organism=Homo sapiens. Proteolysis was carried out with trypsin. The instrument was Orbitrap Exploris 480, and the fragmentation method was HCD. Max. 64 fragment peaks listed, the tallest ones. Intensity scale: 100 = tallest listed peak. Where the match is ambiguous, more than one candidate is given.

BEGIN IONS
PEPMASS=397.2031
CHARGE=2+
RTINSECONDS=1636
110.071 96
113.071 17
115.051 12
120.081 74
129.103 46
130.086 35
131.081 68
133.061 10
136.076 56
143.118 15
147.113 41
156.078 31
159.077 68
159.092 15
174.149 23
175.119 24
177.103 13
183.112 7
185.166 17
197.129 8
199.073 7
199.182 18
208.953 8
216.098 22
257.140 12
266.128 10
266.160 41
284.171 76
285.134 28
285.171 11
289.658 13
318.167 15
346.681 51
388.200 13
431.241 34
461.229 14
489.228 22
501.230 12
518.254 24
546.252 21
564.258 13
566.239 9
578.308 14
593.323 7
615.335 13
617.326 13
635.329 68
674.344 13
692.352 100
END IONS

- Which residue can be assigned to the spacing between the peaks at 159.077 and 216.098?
  The spacing of 57.021 matches glycine (G), whose residue mass is 57.021.

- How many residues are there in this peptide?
  It contains 7 residues.

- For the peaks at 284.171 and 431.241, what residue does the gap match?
  The match is phenylalanine (F): gap 147.070, residue mass 147.068.

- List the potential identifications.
  TGGFFHK
Confidence in the match: 0.99
Also possible: nothing close

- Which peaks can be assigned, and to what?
  y6	692.35
imm(H)	110.07
y2	284.17
imm(F)	120.08
b2	159.08
a2	131.08
y5	635.33
y6^2+	346.68
y1-H2O	129.10
y2-H2O	266.16
y1	147.11
y1-NH3	130.09
y3	431.24
internal-FH	285.13
internal-GFFH	489.23
b3	216.10
y5^2+	318.17
y4	578.31
precursor-H2O^2+	388.20
y4^2+	289.66
internal-FH-CO	257.14
internal-GG	115.05

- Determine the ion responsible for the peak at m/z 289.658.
  The identity of the m/z 289.658 peak is y4^2+: the last 4 residues (FFHK), charge 2+.

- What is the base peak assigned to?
  m/z 692.352 is identified as y6, representing the last 6 residues (GGFFHK), charge 1+.

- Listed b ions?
  b2 and b3.

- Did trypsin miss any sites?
  Zero missed sites.